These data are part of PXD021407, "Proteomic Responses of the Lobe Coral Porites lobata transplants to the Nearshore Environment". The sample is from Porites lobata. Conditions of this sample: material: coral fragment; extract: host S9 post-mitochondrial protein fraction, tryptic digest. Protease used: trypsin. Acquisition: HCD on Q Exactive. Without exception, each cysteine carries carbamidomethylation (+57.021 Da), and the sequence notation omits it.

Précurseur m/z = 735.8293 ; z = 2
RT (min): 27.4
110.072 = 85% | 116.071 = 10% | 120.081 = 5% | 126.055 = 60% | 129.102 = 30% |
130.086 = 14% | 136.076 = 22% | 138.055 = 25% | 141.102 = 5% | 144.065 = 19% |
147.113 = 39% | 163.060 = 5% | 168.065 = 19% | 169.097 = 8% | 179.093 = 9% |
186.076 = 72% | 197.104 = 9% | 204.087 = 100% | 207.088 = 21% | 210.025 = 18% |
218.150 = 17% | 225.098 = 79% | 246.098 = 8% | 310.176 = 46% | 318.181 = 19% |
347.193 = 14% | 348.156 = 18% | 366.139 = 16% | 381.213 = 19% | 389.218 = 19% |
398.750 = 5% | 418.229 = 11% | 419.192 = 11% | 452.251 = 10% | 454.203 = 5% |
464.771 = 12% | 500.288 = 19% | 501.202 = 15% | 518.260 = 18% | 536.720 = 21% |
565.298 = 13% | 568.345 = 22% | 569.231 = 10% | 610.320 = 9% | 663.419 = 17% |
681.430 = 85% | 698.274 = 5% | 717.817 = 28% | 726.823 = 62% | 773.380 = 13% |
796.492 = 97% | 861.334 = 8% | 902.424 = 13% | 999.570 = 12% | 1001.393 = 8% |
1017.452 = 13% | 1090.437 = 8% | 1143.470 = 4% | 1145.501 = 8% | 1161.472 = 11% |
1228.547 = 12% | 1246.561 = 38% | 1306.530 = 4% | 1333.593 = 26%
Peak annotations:
y1 147.11
y2 310.18
y3 381.21
y4 452.25
y6 610.32
y7 773.38
y8 902.42
y9 1017.45
y10 1145.50
y11 1246.56
y12 1333.59
b2 225.10
b4 454.20
b5 569.23
b6 698.27
b7 861.33
b10 1090.44
b11 1161.47
y1-H2O 129.10
y1-NH3 130.09
y11-H2O 1228.55
b2-H2O 207.09
b9-H2O 1001.39
b9-H2O++ 501.20
b10-H2O++ 536.72
b11-H2O 1143.47
b12-H2O 1306.53
a2 197.10
parent-H2O++ 726.82
imm H 110.07
imm Y 136.08
Candidate: HSTQDEYGTAAYK, high
Formula: C63H91N17O24; Calculated mass: 1469.6423 Da; Error: +1.2 ppm; Matched intensity: 45%; Source protein: Gelsolin-like domain-containing protein (PLOB_00018962, A0ABN8RCN5); Protein positions: 100-112; Organism: Porites lobata; Precursor neutral mass: 1469.644 Da